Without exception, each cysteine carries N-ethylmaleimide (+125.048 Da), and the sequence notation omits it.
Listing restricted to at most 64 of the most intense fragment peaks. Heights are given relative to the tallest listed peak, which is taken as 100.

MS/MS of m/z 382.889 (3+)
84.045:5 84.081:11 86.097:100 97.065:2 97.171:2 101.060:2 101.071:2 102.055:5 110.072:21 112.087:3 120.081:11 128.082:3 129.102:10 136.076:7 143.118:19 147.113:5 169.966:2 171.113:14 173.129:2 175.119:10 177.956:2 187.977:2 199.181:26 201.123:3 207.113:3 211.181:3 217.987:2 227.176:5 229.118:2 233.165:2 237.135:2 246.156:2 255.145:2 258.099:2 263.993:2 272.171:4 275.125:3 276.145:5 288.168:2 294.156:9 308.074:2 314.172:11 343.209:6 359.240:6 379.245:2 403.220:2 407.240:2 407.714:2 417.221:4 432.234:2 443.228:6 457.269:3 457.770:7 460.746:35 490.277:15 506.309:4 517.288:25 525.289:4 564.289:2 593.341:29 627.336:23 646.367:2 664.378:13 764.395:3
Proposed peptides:
  LLGVHHFAPR (very strong)
Modified residues: none
Molecular formula: C54H83N17O11
Calculated mass: 1145.6458 Da
Taxon: Drosophila melanogaster
Neutral mass: 1145.645 Da
Assigned peaks:
175.119	y1
272.171	y2
343.209	y3
490.277	y4
627.336	y5
314.172	y5^2
764.395	y6
432.234	y7^2
460.746	y8^2
517.288	y9^2
227.176	b2
255.145	y2-NH3
199.181	a2
143.118	internal LG-CO
171.113	internal LG
237.135	internal VH
275.125	internal HH
294.156	internal GVH
407.240	internal LGVH
86.097	immonium L/I
110.072	immonium H
112.087	immonium R-NH3
120.081	immonium F

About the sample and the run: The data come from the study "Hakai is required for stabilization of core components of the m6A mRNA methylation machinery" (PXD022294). Sampled organism(s): Drosophila melanogaster. Conditions of this sample: strain: S2R+; material: cells; genotype: control knockdown (lacZ dsRNA). The enzyme used for digestion was trypsin. Mass spectrometer Q Exactive Plus, fragmentation HCD.